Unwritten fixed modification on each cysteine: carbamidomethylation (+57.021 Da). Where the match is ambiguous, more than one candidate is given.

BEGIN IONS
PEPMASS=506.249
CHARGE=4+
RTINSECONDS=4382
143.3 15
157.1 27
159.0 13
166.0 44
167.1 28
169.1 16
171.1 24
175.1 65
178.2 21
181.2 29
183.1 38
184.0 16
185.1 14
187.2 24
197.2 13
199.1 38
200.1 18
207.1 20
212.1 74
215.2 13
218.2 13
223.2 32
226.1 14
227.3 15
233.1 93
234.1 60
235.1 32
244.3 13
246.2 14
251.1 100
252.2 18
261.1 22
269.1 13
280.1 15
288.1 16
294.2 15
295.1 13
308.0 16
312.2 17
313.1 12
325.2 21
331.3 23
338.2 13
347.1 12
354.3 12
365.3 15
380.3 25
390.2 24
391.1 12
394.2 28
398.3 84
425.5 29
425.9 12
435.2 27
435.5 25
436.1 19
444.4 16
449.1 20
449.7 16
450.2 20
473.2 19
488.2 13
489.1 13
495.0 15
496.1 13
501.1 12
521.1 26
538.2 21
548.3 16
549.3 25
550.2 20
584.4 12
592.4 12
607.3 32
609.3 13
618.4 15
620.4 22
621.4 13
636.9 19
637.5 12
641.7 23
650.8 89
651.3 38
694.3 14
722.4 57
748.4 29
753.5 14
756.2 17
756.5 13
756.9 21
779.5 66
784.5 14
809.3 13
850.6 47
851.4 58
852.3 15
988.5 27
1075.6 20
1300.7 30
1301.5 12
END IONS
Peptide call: LFLHPNPGASHEDGDFLR, confident
Formula: C91H132N26O27
Calculated mass: 2020.9755 Da
Intensity explained: 25%
Bonds covered: 9 of 17
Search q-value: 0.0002
Taxon: Prymnesium parvum
Observed mass: 2020.967 Da
Fragment matches:
233.1 → a2
650.8 → y12(2+) or b12(2+)
175.1 → y1
851.4 → y7
722.4 → y6 or b6
607.3 → y5
1300.7 → b12 or y12
157.1 → y1-H2O
988.5 → y8
435.2 → y3
261.1 → b2
538.2 → y9(2+)
1075.6 → y9
288.1 → y2
852.3 → y7+i
218.2 → y3(2+)
756.5 → y14(2+)

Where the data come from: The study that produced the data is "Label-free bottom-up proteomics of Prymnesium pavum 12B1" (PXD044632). Species: Prymnesium parvum. The sample: strain: 12B1; material: lyophilized cell pellet; extract: tryptic peptides (urea/SDS lysate). Enzymatic digestion was performed using trypsin. Recorded with HCD fragmentation (instrument: Orbitrap Fusion). Fragments were measured at unit resolution, so match them within 0.5 m/z.